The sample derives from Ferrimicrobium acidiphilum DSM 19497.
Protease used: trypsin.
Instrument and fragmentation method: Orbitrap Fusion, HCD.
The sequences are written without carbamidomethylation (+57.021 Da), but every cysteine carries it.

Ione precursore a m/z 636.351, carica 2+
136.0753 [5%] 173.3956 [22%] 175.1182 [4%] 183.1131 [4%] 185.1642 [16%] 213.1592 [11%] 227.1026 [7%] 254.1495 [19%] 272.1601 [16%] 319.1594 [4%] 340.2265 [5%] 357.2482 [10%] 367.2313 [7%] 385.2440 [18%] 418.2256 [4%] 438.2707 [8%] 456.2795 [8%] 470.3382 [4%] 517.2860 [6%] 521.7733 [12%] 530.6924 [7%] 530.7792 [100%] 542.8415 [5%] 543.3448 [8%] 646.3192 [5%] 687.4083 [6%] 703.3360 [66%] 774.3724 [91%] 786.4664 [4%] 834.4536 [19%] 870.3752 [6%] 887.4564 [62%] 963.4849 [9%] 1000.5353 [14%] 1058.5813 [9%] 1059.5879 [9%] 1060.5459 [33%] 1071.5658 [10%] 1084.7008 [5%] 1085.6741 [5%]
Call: LSALLAGEDNIR 99%
Mods: none
Calculated mass: 1270.6881 Da
Share of listed intensity explained: 48%
Bond coverage: 6 of 11
Source protein: Aspartate--tRNA(Asp/Asn) ligase (aspS, A0A0D8FR63)
Residues: 538-549
Neutral mass: 1270.687 Da
Stretches of unproven order: L1-A3, E8-I11
Fragment annotation:
175.1182 → y(1)
183.1131 → b(2)-H2O
254.1495 → b(3)-H2O
272.1601 → b(3)
357.2482 → a(4)
367.2313 → b(4)-H2O
385.2440 → b(4)
646.3192 → y(5)
703.3360 → y(6)
774.3724 → y(7)
887.4564 → y(8)
1000.5353 → y(9)